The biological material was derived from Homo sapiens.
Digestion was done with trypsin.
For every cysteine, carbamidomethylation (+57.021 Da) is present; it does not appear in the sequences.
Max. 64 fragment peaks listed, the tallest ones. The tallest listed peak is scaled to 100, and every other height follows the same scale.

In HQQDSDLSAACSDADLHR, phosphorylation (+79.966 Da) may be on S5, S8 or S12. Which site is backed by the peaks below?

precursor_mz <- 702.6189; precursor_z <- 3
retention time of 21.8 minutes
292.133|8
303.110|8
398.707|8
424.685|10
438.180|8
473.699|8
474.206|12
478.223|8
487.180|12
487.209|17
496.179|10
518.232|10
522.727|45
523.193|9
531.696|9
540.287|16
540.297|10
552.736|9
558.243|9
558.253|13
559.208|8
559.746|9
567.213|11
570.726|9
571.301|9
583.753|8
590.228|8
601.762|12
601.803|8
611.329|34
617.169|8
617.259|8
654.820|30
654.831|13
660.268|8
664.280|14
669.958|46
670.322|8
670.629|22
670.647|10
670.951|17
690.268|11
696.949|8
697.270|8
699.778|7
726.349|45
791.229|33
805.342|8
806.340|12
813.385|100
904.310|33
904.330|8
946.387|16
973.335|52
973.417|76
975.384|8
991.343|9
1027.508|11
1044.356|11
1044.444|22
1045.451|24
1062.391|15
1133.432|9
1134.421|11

site: S5 | peptide: HQQDS[Phospho]DLSAACSDADLHR. Putting the modification on S5 matches y11^2 at 601.762, b6 at 791.229 and b7 at 904.310; putting it on S8 does not. S5, not S12, is consistent with y9^2 at 522.727, y7 at 813.385 and y8 at 973.417.

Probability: 99%
What each peak is: 303.110 (int(AAC)); 487.180 (b8-H2O^2); 487.209 (y8^2); 496.179 (b8^2); 518.232 (b10-H3PO4^2); 522.727 (y9^2); 523.193 (b9-NH3^2); 531.696 (b9^2); 540.287 (y4); 558.253 (y10^2); 567.213 (b10^2); 601.762 (y11^2); 611.329 (y5); 669.958 (precursor-H3PO4^3); 696.949 (precursor-NH3^3); 726.349 (y6); 791.229 (b6); 806.340 (b7-H3PO4); 813.385 (y7); 904.310 (b7); 973.335 (b8-H2O); 973.417 (y8); 991.343 (b8); 1044.444 (y9); 1045.451 (y9 13C); 1062.391 (b9); 1133.432 (b10)